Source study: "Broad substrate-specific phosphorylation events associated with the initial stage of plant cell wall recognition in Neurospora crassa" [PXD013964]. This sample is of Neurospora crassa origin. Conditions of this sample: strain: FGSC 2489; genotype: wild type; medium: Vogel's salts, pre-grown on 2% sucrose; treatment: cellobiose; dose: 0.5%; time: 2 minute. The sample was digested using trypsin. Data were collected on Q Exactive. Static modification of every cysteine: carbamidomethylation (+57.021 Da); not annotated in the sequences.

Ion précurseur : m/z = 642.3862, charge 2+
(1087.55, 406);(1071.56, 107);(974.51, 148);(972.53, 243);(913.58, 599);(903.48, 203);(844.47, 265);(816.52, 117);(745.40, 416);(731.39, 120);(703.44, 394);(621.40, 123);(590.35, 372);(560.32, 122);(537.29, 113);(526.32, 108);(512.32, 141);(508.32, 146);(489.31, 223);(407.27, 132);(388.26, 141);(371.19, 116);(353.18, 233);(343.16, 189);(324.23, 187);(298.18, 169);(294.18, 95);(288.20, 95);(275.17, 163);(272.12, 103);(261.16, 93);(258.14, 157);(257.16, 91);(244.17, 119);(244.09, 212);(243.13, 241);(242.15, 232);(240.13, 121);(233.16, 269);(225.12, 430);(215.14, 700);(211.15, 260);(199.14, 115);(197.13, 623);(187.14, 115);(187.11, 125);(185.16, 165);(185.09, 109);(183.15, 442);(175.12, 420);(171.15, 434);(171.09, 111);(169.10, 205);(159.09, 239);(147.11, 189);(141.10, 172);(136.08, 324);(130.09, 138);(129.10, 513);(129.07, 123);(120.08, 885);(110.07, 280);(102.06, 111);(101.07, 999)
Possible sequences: {"ELQPILTTLQK": "90%"}
Mods: none
Calculated monoisotopic mass: 1282.7497 Da
Precursor error: +6.4 ppm
Intensity explained: 40%
Bonds covered: 9 of 10
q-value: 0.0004
From protein: Sas10/Utp3 family protein (NCU00301, Q7RZR3)
Neutral mass: 1282.758 Da
Order not shown by the fragments: E1-L2
Labelled peaks: imm Q at 101.07; a1 at 102.06; y1-H2O at 129.10; y1-NH3 at 130.09; y1 at 147.11; a2 at 215.14; b2-H2O at 225.12; b2 at 243.13; y2-H2O at 257.16; y2-NH3 at 258.14; y2 at 275.17; int PIL at 324.23; b3-H2O at 353.18; b3 at 371.19; y3 at 388.26; y4 at 489.31; y9-H2O++ at 512.32; int PILTT at 526.32; y5 at 590.35; y6 at 703.44; y7 at 816.52; y8 at 913.58